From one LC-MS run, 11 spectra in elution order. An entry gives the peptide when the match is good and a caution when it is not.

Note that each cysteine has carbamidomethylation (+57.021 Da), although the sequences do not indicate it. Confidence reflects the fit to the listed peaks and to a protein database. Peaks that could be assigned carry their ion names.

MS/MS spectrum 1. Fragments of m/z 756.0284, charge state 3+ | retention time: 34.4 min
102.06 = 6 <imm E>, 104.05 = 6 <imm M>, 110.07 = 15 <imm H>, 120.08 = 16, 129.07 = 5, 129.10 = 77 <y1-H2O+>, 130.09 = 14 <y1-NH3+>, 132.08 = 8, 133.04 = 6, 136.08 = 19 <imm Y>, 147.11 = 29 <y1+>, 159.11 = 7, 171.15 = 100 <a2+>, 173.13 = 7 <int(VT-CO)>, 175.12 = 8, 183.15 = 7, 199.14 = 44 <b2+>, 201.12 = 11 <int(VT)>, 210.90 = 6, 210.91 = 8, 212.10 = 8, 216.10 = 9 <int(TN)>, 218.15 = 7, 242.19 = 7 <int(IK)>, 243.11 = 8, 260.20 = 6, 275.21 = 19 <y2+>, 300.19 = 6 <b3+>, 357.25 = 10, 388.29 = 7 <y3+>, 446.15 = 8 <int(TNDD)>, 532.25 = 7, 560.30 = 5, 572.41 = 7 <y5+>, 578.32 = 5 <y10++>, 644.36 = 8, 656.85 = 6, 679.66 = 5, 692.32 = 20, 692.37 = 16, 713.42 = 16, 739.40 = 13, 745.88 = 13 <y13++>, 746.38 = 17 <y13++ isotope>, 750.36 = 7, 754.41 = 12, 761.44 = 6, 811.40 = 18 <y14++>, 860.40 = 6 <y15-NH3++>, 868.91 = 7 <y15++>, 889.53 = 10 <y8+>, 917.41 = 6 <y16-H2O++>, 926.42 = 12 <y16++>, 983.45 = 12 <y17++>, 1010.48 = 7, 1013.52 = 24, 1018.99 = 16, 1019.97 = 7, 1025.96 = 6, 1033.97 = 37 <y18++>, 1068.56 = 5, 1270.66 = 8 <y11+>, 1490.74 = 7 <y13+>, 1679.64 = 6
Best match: VVTNDDMGYDEHSTEALIKK at M+1
ID confidence: 99%
Bond coverage: 13 of 19; Measured neutral mass: 2265.063 Da (M+1 peak)

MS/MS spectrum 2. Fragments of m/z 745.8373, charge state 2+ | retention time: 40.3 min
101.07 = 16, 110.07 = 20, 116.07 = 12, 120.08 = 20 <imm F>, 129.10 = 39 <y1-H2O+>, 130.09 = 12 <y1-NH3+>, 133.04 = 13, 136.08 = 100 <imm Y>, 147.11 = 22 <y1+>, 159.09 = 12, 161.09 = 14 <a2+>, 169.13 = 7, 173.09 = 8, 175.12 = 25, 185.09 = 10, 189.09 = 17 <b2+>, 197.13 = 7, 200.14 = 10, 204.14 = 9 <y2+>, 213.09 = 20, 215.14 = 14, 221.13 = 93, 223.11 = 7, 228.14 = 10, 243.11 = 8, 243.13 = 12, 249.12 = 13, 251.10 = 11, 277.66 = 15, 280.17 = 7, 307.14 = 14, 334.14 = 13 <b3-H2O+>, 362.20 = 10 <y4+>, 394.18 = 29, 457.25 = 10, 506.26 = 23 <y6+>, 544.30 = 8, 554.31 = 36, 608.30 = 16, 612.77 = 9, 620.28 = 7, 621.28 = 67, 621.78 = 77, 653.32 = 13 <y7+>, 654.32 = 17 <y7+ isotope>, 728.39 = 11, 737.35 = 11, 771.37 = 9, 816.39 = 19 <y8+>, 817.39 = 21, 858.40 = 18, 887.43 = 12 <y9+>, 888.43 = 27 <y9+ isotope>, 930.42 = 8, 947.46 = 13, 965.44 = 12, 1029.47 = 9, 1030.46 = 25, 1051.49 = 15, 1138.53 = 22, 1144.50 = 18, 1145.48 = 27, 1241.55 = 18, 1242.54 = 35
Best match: STYSYAYFGSGTGK at M+2
ID confidence: 95%
Bond coverage: 8 of 13; Measured neutral mass: 1489.660 Da (M+2 peak)

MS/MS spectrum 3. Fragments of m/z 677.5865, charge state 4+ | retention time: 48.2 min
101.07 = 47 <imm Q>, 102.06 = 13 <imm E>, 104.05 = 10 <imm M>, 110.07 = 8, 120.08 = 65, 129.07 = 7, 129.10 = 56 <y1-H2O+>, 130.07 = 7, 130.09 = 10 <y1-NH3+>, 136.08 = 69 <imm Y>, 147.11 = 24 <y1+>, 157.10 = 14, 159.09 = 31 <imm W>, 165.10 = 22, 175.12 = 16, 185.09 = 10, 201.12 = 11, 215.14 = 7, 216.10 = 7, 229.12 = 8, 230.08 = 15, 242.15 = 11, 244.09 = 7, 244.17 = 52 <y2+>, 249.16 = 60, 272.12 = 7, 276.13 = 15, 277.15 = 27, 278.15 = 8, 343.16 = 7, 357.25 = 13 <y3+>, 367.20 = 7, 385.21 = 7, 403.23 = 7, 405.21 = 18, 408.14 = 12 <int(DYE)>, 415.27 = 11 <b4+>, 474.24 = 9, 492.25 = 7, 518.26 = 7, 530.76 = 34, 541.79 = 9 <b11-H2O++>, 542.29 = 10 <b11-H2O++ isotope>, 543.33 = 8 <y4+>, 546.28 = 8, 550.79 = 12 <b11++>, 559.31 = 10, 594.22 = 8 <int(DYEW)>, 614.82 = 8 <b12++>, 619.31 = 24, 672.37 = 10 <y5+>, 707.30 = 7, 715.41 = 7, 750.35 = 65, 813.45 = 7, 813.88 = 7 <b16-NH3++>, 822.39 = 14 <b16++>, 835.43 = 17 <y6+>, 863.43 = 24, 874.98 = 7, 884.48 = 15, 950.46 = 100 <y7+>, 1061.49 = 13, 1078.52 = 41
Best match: KASKPAVEMGTQQDGDIDYEWLPK at M+1
ID confidence: 90%
Bond coverage: 11 of 23; Measured neutral mass: 2706.317 Da (M+1 peak)

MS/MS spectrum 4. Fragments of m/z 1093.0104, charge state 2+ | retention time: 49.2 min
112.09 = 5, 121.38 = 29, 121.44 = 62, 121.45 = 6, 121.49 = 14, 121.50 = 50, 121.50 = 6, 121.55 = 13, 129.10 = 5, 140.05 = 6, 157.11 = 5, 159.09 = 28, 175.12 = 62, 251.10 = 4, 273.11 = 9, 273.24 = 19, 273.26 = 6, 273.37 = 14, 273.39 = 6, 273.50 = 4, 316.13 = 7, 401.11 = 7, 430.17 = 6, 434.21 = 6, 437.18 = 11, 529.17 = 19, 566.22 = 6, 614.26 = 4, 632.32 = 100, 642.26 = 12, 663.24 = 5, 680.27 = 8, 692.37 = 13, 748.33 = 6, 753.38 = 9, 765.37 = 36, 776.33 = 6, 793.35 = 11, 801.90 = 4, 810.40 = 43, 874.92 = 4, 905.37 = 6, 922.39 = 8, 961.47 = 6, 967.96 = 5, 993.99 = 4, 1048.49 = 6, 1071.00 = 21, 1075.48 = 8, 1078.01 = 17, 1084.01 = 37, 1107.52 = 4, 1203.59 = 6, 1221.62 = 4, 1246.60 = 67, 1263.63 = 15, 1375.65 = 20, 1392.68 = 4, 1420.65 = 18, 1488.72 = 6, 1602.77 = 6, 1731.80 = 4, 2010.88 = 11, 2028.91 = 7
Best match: no confident match
Measured neutral mass: 2184.006 Da

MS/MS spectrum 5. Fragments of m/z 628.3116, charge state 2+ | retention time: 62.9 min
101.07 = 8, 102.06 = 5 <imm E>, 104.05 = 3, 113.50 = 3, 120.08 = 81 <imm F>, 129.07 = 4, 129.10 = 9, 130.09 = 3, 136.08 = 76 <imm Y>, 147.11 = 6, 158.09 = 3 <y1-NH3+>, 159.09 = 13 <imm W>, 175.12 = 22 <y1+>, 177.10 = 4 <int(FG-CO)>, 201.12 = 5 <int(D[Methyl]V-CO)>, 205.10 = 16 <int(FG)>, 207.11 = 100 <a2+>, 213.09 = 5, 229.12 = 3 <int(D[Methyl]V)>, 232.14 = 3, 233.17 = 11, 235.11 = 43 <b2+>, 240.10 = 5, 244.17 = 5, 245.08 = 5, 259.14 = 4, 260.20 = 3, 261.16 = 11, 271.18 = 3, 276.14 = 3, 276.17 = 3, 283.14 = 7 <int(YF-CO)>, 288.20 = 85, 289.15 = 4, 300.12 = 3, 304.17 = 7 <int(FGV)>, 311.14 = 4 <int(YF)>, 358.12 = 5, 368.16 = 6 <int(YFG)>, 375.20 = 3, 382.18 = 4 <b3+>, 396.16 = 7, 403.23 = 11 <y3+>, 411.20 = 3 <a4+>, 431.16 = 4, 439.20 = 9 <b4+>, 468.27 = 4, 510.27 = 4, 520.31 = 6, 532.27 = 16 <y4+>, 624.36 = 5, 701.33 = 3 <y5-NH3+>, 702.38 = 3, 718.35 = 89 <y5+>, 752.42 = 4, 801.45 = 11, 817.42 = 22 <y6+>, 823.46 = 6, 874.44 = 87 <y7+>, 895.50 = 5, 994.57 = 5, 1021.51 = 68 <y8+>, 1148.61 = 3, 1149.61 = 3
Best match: AYFGVWED[Methyl]VR
ID confidence: 35%
Other contenders: none of these (prob. 65%)
Measured neutral mass: 1254.609 Da

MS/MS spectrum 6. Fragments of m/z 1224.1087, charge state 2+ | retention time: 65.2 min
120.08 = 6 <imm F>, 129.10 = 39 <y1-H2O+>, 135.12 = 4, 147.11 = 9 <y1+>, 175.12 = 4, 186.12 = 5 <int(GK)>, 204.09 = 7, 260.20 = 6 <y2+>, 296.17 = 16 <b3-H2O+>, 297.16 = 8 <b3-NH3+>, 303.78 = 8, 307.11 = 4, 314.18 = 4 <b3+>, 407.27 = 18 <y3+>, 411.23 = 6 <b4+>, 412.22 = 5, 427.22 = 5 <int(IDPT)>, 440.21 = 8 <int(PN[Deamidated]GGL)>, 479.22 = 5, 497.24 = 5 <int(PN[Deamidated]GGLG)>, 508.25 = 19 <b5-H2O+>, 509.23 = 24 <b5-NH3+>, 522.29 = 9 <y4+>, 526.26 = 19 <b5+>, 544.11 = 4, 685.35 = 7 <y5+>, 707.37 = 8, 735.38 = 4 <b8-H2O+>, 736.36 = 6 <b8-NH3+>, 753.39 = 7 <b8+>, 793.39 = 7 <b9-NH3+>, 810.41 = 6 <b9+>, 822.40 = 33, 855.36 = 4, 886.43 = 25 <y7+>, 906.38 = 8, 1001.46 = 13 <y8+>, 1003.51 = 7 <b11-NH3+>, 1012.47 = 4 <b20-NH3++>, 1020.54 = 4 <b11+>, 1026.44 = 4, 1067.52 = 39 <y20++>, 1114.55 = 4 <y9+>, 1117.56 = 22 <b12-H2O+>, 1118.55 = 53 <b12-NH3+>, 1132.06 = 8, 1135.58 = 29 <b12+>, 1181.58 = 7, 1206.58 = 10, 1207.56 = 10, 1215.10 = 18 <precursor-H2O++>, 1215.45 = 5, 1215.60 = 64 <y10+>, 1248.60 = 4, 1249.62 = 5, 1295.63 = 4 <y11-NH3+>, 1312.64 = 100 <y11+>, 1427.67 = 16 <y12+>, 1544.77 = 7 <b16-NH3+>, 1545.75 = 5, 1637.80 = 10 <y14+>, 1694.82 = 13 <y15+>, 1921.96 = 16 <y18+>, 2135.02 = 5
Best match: QGKPN[Deamidated]GGLGPIDPTIDSNYDFLK
ID confidence: 98%
Bond coverage: 16 of 22; Measured neutral mass: 2446.203 Da

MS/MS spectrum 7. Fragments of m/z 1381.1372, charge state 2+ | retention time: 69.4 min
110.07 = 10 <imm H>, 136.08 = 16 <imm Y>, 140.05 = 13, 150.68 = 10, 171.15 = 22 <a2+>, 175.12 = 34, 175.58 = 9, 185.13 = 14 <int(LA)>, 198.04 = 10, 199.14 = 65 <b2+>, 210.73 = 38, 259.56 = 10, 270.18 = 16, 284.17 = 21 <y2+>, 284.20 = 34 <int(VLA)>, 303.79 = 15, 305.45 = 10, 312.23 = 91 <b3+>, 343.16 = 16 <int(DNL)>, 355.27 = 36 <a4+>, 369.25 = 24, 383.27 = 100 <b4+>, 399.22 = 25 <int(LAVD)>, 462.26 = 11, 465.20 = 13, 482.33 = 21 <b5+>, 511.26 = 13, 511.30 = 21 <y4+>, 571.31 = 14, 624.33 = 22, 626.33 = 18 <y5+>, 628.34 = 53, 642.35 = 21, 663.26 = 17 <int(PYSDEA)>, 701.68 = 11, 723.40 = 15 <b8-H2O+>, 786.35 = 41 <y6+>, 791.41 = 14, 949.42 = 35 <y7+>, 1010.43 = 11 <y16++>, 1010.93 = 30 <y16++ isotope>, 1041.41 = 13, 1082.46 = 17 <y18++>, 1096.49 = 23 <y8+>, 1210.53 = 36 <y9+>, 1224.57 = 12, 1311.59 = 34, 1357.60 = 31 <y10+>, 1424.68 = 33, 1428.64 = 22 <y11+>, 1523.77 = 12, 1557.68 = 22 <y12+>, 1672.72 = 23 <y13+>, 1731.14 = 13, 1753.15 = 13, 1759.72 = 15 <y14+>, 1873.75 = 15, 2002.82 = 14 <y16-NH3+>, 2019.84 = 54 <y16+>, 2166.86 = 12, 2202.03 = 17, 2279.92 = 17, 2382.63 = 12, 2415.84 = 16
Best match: VVLAVDGSPYSDEAFNFYCDNLHK at M+1
ID confidence: 99%
Bond coverage: 18 of 23; Measured neutral mass: 2760.260 Da (M+1 peak)

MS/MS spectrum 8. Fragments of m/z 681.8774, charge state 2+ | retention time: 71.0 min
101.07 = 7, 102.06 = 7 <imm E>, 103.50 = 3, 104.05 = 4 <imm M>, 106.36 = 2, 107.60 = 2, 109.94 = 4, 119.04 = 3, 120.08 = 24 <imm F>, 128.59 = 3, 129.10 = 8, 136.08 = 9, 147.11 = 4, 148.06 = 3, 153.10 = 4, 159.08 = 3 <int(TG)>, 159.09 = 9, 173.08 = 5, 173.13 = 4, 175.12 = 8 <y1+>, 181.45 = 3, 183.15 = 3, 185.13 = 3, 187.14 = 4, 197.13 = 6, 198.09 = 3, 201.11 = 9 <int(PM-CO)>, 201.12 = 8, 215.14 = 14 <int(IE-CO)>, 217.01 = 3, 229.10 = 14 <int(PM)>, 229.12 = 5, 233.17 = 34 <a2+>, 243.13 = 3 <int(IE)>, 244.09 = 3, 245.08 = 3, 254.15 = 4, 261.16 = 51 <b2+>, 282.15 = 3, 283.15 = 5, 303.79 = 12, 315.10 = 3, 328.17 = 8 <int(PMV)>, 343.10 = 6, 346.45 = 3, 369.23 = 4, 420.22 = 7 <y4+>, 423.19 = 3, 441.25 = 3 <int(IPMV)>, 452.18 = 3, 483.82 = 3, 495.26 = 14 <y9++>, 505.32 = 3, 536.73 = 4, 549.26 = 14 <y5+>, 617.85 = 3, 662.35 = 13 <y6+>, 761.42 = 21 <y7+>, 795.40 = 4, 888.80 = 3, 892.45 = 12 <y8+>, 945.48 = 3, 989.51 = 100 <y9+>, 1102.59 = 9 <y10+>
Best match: FLIPMVIESTGR
ID confidence: 99%
Bond coverage: 8 of 11; Measured neutral mass: 1361.740 Da; Cleavage: one end was not made by the enzyme

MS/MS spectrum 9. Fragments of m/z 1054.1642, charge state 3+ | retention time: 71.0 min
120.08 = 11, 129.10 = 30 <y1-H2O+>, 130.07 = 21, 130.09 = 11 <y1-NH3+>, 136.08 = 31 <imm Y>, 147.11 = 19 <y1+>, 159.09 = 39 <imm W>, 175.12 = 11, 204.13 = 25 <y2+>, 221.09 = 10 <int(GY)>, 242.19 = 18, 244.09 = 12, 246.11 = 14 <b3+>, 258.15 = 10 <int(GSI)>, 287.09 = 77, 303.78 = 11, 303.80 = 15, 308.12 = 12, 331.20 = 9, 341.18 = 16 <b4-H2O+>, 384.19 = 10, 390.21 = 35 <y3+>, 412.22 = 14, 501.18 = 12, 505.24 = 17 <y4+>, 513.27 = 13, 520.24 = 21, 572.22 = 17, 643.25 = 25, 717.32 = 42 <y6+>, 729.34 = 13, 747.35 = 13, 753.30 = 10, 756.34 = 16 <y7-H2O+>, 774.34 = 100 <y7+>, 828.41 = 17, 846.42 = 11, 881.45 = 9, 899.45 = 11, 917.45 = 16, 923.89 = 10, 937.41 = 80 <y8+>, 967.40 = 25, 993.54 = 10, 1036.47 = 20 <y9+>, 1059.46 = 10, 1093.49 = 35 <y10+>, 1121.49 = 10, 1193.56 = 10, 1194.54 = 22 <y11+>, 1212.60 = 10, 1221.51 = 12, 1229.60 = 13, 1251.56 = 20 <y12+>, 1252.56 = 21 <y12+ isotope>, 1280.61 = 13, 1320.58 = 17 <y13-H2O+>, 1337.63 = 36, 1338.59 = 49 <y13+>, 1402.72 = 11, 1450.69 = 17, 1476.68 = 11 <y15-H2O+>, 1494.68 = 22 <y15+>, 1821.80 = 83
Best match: TGSIVTSEVAGGPTWGYGVSGTGVYGPDDWGK at M+3
ID confidence: 85%
Other contenders: none of these (prob. 15%)
Bond coverage: 14 of 31; Measured neutral mass: 3159.471 Da (M+3 peak)

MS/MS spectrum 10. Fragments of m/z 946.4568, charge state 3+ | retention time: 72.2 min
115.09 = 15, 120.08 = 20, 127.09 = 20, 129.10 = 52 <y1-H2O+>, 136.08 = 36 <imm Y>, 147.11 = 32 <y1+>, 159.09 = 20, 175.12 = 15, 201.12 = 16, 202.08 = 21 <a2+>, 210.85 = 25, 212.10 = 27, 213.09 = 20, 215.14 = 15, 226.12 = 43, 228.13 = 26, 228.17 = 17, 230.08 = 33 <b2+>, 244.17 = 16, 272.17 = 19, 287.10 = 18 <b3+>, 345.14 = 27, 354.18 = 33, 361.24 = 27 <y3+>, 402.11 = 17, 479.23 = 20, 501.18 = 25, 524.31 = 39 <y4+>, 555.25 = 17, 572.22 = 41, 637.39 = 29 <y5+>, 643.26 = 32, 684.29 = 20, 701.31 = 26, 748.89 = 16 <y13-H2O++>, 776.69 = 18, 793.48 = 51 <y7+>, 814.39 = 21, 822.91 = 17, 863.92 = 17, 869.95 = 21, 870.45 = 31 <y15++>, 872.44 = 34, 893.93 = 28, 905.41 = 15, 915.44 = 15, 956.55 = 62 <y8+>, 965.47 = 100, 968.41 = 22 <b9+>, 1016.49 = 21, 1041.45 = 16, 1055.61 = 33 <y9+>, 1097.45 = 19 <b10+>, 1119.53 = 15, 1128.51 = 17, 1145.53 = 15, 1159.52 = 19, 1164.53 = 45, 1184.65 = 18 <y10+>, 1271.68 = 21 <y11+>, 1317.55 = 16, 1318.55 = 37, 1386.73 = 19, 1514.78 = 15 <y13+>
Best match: NDGYGYANIEPQENSEVYGVLYTIK at M+1
ID confidence: 90%
Bond coverage: 14 of 24; Measured neutral mass: 2836.349 Da (M+1 peak)

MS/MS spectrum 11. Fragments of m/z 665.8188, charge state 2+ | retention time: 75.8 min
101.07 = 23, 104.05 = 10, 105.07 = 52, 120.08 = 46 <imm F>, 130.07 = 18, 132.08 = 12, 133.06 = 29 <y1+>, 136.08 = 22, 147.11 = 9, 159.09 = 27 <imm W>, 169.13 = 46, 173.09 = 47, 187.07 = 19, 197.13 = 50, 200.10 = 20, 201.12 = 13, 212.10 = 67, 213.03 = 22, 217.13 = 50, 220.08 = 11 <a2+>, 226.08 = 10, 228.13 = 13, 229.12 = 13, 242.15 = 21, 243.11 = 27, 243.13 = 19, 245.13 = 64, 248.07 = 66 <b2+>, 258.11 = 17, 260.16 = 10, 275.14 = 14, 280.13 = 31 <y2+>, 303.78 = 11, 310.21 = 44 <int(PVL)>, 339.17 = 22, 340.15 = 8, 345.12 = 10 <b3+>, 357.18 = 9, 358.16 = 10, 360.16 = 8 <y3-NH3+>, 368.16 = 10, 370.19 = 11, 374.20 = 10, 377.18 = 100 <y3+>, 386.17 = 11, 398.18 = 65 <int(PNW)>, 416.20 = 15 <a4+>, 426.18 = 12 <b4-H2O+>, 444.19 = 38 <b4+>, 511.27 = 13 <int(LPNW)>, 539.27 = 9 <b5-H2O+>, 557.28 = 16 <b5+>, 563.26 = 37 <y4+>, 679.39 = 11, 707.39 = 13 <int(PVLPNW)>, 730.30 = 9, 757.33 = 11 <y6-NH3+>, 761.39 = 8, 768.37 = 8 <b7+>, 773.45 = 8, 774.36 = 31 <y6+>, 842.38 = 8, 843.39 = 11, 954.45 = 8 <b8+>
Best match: SCPVLPNWPFN
ID confidence: 99%
Bond coverage: 8 of 10; Measured neutral mass: 1329.623 Da; Cleavage: one end was not made by the enzyme

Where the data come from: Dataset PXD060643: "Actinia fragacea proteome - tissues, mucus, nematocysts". The sample analysed here came from Actinia fragacea. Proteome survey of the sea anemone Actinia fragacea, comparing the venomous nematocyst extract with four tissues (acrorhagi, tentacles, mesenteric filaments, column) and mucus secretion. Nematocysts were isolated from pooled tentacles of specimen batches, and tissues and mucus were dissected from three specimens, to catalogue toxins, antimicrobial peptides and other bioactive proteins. Sample details: extract: SDT buffer protein extract, trypsin digest. Digestion: trypsin. The measurements used Q Exactive HF as the mass spectrometer and HCD for fragmentation.